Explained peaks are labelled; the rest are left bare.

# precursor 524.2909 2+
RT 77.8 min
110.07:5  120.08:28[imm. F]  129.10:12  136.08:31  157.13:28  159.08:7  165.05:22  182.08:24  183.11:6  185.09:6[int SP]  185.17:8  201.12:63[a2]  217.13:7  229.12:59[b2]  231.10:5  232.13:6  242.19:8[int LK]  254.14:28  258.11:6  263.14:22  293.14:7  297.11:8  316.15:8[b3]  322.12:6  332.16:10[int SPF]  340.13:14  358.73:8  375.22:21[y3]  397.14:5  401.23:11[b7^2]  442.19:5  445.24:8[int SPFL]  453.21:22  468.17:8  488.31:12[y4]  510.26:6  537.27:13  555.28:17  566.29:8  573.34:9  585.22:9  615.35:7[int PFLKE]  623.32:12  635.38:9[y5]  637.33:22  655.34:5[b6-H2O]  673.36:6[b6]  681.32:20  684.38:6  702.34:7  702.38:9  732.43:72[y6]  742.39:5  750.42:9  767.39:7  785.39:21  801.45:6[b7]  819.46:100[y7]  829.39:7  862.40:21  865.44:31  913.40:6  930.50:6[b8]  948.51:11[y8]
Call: VESPFLKEV
ID confidence: firm
Other possibilities: none in contention
Error: +2.3 ppm
Bonds covered: 8 of 8
Protein's organism: Homo sapiens
Precursor neutral mass: 1046.567 Da
Residues whose order the peaks leave open: none
Likely also present: ALDSHILDY, charge 2, m/z 523.76; its peaks: 182.08 = y1, 297.11 = y2, 637.33 = b6, 750.42 = b7, 862.40 = y7, 865.44 = b8

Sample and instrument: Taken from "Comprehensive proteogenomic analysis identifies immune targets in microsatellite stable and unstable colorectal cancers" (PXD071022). The material is from Homo sapiens. Experimental condition: material: primary tumor tissue (large intestine); clinical group: mucinous adenocarcinoma; extract: HLA class I peptides (W6/32 immunoprecipitation). The peptides were analyzed without enzymatic digestion. The mass spectrometer used for acquisition was Orbitrap Ascend.